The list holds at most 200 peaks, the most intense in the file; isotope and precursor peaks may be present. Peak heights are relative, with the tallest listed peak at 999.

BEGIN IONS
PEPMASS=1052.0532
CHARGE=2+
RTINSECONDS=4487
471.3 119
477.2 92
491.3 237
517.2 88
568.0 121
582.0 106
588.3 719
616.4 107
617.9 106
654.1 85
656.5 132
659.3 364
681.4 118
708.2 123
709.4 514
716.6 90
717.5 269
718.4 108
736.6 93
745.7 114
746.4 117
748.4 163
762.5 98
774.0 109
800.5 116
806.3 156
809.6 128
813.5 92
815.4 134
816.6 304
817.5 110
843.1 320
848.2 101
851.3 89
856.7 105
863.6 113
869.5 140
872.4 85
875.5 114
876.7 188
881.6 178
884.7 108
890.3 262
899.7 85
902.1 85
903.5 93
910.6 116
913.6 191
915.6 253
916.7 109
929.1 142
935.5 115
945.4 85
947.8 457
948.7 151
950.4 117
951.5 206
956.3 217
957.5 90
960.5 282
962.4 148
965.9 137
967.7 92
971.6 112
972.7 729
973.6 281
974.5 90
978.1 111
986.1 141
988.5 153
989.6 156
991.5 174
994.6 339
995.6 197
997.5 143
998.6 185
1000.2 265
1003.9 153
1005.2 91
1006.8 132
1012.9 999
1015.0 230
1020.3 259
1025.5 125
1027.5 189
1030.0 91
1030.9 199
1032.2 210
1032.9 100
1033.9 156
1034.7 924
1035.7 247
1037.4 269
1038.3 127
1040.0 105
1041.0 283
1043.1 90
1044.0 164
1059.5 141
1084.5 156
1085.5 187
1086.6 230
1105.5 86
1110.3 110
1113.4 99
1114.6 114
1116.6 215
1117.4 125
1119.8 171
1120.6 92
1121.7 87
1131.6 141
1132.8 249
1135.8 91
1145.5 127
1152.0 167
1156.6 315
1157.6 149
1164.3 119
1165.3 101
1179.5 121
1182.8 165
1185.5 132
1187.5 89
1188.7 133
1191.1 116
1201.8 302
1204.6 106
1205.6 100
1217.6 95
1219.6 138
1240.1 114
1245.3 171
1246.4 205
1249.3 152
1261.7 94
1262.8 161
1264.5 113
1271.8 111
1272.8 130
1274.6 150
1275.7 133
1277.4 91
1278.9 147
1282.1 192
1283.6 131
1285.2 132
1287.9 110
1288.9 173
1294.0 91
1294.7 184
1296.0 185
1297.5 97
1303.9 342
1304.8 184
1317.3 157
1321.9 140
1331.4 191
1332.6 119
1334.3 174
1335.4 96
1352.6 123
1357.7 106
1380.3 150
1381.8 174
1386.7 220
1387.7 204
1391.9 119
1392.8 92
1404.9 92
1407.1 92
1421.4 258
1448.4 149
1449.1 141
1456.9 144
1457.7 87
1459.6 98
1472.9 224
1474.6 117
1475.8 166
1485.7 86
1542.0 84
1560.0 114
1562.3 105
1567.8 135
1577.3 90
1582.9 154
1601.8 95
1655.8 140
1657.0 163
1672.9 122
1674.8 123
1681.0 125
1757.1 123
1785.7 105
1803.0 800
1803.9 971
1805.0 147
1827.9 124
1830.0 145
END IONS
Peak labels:
mz,ion
656.5,b6
717.5,y7
718.4,y7 13C
800.5,b8
816.6,y8
817.5,y8 13C
915.6,y9
916.7,y9 13C
947.8,b9
948.7,b9 13C
972.7,y10
973.6,y10 13C
1131.6,b11
1156.6,y12
1157.6,y12 13C
1188.7,b12
1287.9,b13
1303.9,y13
1304.8,y13 13C
1386.7,b14
1387.7,b14 13C
1803.0,b18
1803.9,b18 13C
Potential peptides: {"ALQDVEGSFALGVVSSLEPGK": "fairly high"}
Modified residues: none
Calculated mass: 2102.0895 Da
Precursor mass error: +1.1 ppm
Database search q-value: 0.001
Neutral mass: 2102.092 Da
Residues the ladder does not order: A1-E6, G7-S8, A10-L11, S15-E18, P19-K21

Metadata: Protein digestion was performed with trypsin. The spectra come from LTQ Orbitrap Velos, and fragmentation was by CID. Expect fragment mass errors of up to 0.5 m/z.